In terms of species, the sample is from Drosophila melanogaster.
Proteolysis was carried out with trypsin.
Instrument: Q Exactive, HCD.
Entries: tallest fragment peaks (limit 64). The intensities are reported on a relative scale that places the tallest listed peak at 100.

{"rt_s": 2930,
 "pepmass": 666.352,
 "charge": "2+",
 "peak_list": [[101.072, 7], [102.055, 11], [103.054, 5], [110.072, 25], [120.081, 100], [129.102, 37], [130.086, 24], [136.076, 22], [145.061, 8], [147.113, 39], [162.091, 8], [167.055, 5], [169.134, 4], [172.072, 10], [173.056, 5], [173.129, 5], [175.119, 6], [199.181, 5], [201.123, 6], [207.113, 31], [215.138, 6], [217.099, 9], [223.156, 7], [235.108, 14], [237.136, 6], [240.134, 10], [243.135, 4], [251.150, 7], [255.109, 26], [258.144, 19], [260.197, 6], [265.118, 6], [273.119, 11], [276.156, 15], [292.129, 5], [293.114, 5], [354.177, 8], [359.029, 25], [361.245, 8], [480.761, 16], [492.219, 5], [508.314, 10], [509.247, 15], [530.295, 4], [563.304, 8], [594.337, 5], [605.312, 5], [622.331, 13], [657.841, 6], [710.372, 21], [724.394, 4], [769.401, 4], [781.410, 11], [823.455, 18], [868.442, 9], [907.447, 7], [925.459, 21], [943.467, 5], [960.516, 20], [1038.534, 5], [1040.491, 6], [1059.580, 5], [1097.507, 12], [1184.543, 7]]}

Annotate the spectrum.
- 147.11: y1+ +K
- 276.16: y2+ +E
- 563.30: y5+ +SSI
- 710.37: y6+ +F
- 823.46: y7+ +I
- 960.52: y8+ +H
- 480.76: y8++
- 1059.58: y9+ +V
- 530.30: y9++
- 172.07: b2+ +NG
- 273.12: b3+ +T
- 509.25: b5+ +VH
- 622.33: b6+ +I
- 769.40: b7+ +F
- 943.47: b9+ +SS
- 129.10: y1-H2O+
- 130.09: y1-NH3+
- 258.14: y2-H2O+
- 255.11: b3-H2O+
- 354.18: b4-H2O+
- 492.22: b5-NH3+
- 925.46: b9-H2O+
- 1038.53: b10-H2O+
- 594.34: a6+
- 657.84: prec-NH3++
- 173.13: internal TV-CO
- 201.12: internal TV
- 207.11: internal FS-CO
- 215.14: internal IE-CO
- 217.10: internal FS-H2O
- 223.16: internal HI-CO
- 235.11: internal FS
- 237.14: internal VH
- 243.14: internal IE
- 251.15: internal HI
- 102.06: imm(E)
- 110.07: imm(H)
- 120.08: imm(F)

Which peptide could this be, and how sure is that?
NGTVHIFSSIEK
Est. probability: 0.99
Competing matches: -

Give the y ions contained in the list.
y1, y2, y5, y6, y7, y8 and y9.

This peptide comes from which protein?
FACT complex subunit Ssrp1 (Ssrp, Q05344), residues 397 to 408.

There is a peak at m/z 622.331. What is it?
The ion b6+ gives the peak at m/z 622.331; it corresponds to the first 6 residues (NGTVHI), charge 1+.

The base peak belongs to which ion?
The signal at m/z 120.081 corresponds to imm(F), namely the immonium ion of phenylalanine.